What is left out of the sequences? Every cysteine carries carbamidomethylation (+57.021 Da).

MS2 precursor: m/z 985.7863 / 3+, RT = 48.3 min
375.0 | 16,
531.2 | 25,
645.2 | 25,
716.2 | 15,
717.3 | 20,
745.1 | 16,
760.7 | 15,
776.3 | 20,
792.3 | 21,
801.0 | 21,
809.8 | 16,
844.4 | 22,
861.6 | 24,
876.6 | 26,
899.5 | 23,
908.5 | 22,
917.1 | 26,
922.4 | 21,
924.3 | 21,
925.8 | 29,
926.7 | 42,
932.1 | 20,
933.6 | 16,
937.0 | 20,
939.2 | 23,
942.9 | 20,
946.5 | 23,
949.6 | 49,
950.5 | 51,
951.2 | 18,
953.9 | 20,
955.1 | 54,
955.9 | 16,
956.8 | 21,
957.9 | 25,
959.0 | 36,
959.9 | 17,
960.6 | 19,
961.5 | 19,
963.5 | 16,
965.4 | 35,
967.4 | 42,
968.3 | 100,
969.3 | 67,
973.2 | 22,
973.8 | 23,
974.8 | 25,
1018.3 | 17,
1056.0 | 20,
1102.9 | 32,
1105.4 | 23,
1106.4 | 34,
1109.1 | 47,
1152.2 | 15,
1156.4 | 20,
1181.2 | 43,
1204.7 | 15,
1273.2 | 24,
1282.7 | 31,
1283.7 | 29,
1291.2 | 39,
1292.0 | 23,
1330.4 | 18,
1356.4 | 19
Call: WLATDKEPYSTSASVDVDCNANGVEAR
Probability: 0.90
Molecular formula: C124H191N35O47S
Theoretical neutral mass: 2954.3352 Da
Precursor mass error: +0.6 ppm
Explained intensity: 16%
Explained peaks:
375.0 | 16 y3+,
531.2 | 25 y5+,
645.2 | 25 y6+,
716.2 | 15 y7+,
717.3 | 20 none,
745.1 | 16 none,
760.7 | 15 none,
776.3 | 20 none,
792.3 | 21 none,
801.0 | 21 none,
809.8 | 16 none,
844.4 | 22 b7+,
861.6 | 24 none,
876.6 | 26 b16++,
899.5 | 23 none,
908.5 | 22 none,
917.1 | 26 none,
922.4 | 21 none,
924.3 | 21 none,
925.8 | 29 none,
926.7 | 42 y18++,
932.1 | 20 none,
933.6 | 16 none,
937.0 | 20 none,
939.2 | 23 none,
942.9 | 20 none,
946.5 | 23 none,
949.6 | 49 none,
950.5 | 51 none,
951.2 | 18 none,
953.9 | 20 none,
955.1 | 54 none,
955.9 | 16 none,
956.8 | 21 none,
957.9 | 25 none,
959.0 | 36 none,
959.9 | 17 none,
960.6 | 19 none,
961.5 | 19 none,
963.5 | 16 none,
965.4 | 35 none,
967.4 | 42 none,
968.3 | 100 none,
969.3 | 67 none,
973.2 | 22 none,
973.8 | 23 none,
974.8 | 25 none,
1018.3 | 17 none,
1056.0 | 20 none,
1102.9 | 32 none,
1105.4 | 23 y10+,
1106.4 | 34 none,
1109.1 | 47 none,
1152.2 | 15 none,
1156.4 | 20 b21++,
1181.2 | 43 none,
1204.7 | 15 y11+ or b22-NH3++,
1273.2 | 24 none,
1282.7 | 31 none,
1283.7 | 29 none,
1291.2 | 39 b24++,
1292.0 | 23 none,
1330.4 | 18 none,
1356.4 | 19 none

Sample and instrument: For digestion, trypsin was used. These are CID spectra. MS2 resolution: low (0.5 m/z tolerance).